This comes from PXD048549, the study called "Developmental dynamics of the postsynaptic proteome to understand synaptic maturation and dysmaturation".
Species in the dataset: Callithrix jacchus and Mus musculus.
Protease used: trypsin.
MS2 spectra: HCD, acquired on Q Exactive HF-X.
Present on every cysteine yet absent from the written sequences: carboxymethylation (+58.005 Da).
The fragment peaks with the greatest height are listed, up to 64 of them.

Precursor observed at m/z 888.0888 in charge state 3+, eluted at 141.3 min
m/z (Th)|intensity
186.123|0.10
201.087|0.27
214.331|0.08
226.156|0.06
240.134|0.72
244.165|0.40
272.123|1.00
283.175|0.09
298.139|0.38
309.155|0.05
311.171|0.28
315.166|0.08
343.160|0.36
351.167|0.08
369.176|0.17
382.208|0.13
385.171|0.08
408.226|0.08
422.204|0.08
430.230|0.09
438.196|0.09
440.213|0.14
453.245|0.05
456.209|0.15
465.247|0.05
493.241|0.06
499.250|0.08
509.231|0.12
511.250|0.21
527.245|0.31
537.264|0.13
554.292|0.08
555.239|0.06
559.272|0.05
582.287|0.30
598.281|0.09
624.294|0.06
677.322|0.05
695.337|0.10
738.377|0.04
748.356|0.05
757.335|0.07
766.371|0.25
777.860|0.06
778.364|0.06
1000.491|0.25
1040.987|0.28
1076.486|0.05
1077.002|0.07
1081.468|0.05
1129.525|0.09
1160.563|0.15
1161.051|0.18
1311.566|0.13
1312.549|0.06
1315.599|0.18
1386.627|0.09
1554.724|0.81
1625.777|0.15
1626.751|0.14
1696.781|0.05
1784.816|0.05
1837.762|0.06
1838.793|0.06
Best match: AAEAPAAPAESAAPAAGEEPSKEEGEPK 0.98
Elemental formula: C112H176N30O45
Monoisotopic mass: 2661.2406 Da
Precursor mass error: +1.5 ppm
Matched intensity: 76%
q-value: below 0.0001
Precursor neutral mass: 2661.245 Da
Order taken from the database: A1-E3, P8-S11, P14-A15, G17-E18, P20-E23, G25-E26, P27-K28
Peak identities:
272.123,b3
1554.724,y15
240.134,int. APA
244.165,y2
298.139,int. EAP
343.160,b4
527.245,int. PAESAA
582.287,b7
1040.987,y21++
311.171,int. APAA
201.087,int. AE
1000.491,y9
511.250,b6
1315.599,y12
369.176,int. AEAP
456.209,int. PAESA
1625.777,y16
1160.563,y24++
440.213,b5
537.264,int. PAAPAE
430.230,y4
1386.627,y13
1129.525,y10
315.166,a4
422.204,b5-H2O
554.292,a7
385.171,int. PAES
408.226,int. PAAPA
778.364,y15++ M+1
493.241,b6-H2O
226.156,y2-H2O
555.239,int. PAAGEE
777.860,y15++
1696.781,y17
1076.486,y22++
559.272,y5